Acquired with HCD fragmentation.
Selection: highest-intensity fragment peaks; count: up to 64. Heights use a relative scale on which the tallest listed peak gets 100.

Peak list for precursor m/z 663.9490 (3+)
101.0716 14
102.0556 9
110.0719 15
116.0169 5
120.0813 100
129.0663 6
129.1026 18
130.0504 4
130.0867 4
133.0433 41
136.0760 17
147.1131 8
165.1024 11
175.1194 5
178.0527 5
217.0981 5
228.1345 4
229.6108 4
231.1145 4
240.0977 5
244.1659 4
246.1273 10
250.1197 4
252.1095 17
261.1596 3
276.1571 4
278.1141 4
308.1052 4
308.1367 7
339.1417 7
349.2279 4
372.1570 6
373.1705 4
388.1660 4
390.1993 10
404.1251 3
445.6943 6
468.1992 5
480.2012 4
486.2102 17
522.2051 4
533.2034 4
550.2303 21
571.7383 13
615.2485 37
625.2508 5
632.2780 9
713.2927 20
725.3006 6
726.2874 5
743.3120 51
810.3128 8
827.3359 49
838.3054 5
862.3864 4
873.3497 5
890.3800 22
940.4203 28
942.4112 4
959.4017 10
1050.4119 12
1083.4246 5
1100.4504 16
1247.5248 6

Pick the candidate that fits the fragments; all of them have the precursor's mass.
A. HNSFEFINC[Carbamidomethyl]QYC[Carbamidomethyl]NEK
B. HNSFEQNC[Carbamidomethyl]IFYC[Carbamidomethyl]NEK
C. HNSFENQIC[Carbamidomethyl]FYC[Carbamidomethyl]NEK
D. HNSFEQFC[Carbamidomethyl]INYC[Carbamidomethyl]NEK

Which one? D, HNSFEQFC[Carbamidomethyl]INYC[Carbamidomethyl]NEK. Ion matches (b and y): 9 for A, 12 for B, 9 for C and 18 for D.

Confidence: 99%
Assignments: 120.0813 = imm. F | 743.3120 = b6 | 827.3359 = y6 | 133.0433 = imm. C(cam) | 615.2485 = b5 | 940.4203 = y7 | 890.3800 = b7 | 550.2303 = y4 | 713.2927 = y5 | 129.1026 = y1-H2O | 136.0760 = imm. Y | 486.2102 = b4 | 252.1095 = b2 | 1100.4504 = y8 | 110.0719 = imm. H | 101.0716 = imm. Q | 1050.4119 = b8 | 390.1993 = y3 | 102.0556 = imm. E | 147.1131 = y1 | 810.3128 = y6-NH3 | 339.1417 = b3 | 725.3006 = b6-H2O | 445.6943 = b7++ | 372.1570 = b6++ | 1247.5248 = y9 | 468.1992 = b4-H2O | 873.3497 = b7-NH3 | 726.2874 = b6-NH3 | 1083.4246 = y8-NH3 | 228.1345 = int(IN) | 130.0867 = y1-NH3 | 533.2034 = y4-NH3 | 276.1571 = y2 | 862.3864 = a7 | 250.1197 = int(NY-CO) | 373.1705 = y3-NH3 | 278.1141 = int(NY) | 388.1660 = int(C[Carbamidomethyl]IN) | 308.1052 = int(FC[Carbamidomethyl]) | 404.1251 = int(C[Carbamidomethyl]NE)